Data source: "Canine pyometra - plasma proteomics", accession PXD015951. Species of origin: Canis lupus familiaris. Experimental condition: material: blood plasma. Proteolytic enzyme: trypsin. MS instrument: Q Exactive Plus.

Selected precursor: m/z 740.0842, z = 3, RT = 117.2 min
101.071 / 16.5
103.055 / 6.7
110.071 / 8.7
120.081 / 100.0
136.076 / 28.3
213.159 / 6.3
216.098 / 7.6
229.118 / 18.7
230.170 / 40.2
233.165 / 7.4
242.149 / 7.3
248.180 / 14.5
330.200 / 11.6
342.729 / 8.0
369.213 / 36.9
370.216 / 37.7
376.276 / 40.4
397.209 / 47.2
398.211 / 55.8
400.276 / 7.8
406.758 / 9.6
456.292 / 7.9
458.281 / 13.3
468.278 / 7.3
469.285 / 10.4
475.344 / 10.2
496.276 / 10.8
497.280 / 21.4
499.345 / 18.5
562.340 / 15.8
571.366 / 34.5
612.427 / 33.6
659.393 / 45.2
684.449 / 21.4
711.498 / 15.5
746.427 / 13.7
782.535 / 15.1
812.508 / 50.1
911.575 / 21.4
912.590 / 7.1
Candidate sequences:
1) (tmt)-EVLLQVFLDDASPGEK(tmt) 99%
PTMs: a TMT 6/10/11-plex tag on the N-terminus and a TMT 6/10/11-plex tag on K16
Precursor error: +0.4 ppm
Explained intensity: 51%
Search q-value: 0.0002
Order taken from the database: E1-V2, F7-A11, G14-E15
Peak annotations: 101.071 (Imm-Q); 120.081 (Imm-F); 213.159 (int(VL)); 229.118 (int(LD)); 230.170 (intact tag); 242.149 (int(LQ)); 330.200 (y4++); 376.276 (y1); 458.281 (b2); 562.340 (y3); 571.366 (b3); 659.393 (y4); 684.449 (b4); 746.427 (y5); 812.508 (b5); 911.575 (b6)